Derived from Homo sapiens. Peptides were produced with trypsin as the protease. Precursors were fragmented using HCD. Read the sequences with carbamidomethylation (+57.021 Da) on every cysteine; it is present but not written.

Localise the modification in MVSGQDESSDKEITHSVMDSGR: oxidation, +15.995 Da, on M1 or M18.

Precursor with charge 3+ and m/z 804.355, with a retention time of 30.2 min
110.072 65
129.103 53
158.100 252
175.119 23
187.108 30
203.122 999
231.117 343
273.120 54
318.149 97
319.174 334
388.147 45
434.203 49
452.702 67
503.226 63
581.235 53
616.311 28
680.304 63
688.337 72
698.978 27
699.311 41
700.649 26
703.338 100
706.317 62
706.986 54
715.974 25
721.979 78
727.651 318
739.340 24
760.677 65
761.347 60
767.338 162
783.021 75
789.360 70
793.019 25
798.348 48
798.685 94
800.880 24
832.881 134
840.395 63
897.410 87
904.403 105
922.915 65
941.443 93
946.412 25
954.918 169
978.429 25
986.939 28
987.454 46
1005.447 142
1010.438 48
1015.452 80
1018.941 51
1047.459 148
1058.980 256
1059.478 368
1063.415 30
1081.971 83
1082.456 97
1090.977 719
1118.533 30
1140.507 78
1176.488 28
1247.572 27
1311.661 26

Compatible with b2 at 231.117, y17^2 at 954.918 and y20^2 at 1090.977: M18. Not compatible: M1. The site is M18, and the peptide is written MVSGQDESSDKEITHSVM[Oxidation]DSGR.

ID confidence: 99%
Annotated peaks: imm. H at 110.072 | y1 at 175.119 | internal VS at 187.108 | a2 at 203.122 | b2 at 231.117 | internal SGQ at 273.120 | b3 at 318.149 | y3 at 319.174 | internal SGQD at 388.147 | y4 at 434.203 | y8^2 at 452.702 | b5 at 503.226 | y5 at 581.235 | y6-CH4SO at 616.311 | y6 at 680.304 | y12^2 at 688.337 | y7-CH4SO at 703.338 | y20^3 at 727.651 | y21^3 at 760.677 | y7 at 767.338 | precursor-CH4SO^3 at 783.021 | y14^2 at 789.360 | precursor-H2O^3 at 798.348 | precursor-NH3^3 at 798.685 | y15-CH4SO^2 at 800.880 | y15^2 at 832.881 | y8-CH4SO at 840.395 | y16^2 at 897.410 | y8 at 904.403 | y17-CH4SO^2 at 922.915 | y9-CH4SO at 941.443 | y17-NH3^2 at 946.412 | y17^2 at 954.918 | y9 at 1005.447 | y18-NH3^2 at 1010.438 | y18^2 at 1018.941 | y19^2 at 1047.459 | y20-CH4SO^2 at 1058.980 | y20-CH4SO^2 iso1 at 1059.478 | y20-H2O^2 at 1081.971 | y20-NH3^2 at 1082.456 | y20^2 at 1090.977 | y10 at 1118.533 | y21^2 at 1140.507 | y11 at 1247.572 | y12-CH4SO at 1311.661